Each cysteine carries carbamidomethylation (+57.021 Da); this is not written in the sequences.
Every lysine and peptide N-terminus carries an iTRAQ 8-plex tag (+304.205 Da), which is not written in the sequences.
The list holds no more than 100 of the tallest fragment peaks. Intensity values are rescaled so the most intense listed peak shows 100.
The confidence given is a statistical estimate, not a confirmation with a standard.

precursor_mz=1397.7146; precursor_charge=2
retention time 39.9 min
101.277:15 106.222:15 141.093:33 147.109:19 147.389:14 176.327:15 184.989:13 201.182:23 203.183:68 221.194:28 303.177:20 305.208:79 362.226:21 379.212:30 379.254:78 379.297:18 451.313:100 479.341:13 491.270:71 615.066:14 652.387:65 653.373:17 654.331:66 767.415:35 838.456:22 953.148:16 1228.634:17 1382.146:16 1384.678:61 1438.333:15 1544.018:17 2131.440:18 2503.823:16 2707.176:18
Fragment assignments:
451.313 → y1 +K
652.387 → y3 +SN
838.456 → y5 +AD
362.226 → b1 +G
491.270 → b2 +E
654.331 → b3 +Y
767.415 → b4 +L
1384.678 → b10
305.208 → whole tag
Rank 1: GEYLSSSQLDALSAMVADSNK (prob. 90%)
Chemical formula: C105[13C]14H196N30[15N]2O42S
Monoisotopic mass: 2793.4316 Da
Explained intensity: 48%
Taxon: Microcystis aeruginosa
Neutral mass: 2793.415 Da
Residues whose order the peaks leave open: S5-D10, A11-V16, A17-D18, S19-N20

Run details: The specimen is from Microcystis aeruginosa. The sample: strain: FACHB-905; material: cells; medium: BG-11 with varied phosphorus; time: 7 days; mixed conditions: phosphorus 5.4 mg/L (2 replicates), 0.054 mg/L (3 replicates), 0 mg/L (3 replicates); fraction: SCX fraction 8. Protein cleavage by trypsin. Data were collected with HCD fragmentation on Q Exactive HF.